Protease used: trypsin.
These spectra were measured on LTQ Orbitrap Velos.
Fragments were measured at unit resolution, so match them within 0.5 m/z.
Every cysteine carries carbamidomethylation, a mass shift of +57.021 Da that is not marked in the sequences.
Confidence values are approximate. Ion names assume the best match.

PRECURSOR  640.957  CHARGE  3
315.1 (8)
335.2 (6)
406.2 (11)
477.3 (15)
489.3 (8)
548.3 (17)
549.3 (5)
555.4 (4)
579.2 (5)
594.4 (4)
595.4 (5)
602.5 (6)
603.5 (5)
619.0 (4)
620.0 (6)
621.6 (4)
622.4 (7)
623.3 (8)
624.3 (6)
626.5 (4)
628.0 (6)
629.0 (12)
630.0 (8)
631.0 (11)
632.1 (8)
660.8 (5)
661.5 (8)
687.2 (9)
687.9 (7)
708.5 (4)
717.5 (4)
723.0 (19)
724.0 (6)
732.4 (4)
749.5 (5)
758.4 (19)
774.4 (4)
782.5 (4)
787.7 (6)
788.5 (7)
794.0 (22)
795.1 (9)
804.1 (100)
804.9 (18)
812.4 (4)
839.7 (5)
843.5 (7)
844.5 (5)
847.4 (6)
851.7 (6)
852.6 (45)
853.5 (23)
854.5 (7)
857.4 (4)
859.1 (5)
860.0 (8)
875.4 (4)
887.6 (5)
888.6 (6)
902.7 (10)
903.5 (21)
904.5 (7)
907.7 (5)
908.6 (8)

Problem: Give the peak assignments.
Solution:
335.2 y3
406.2 y4
477.3 y5
548.3 y6
661.5 y7
732.4 y8
847.4 y9
555.4 y11++
804.1 y17++
903.5 y19++
315.1 b3
812.4 b9
631.0 b13++
687.2 b14++
723.0 b15++
758.4 b16++
794.0 b17++
549.3 y6 M+1

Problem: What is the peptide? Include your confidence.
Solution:
#1 DAQPAGNSAMMDALAAAMGK (very strong, 99%)

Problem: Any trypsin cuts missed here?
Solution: No missed sites.

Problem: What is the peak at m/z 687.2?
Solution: mz=687.2; ion=b14++; description=the first 14 residues (DAQPAGNSAMMDAL), charge 2+

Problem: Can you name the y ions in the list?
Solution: y3, y4, y5, y6, y7, y8, y9, y11, y17 and y19.

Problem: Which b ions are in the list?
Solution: b3, b9, b13, b14, b15, b16 and b17.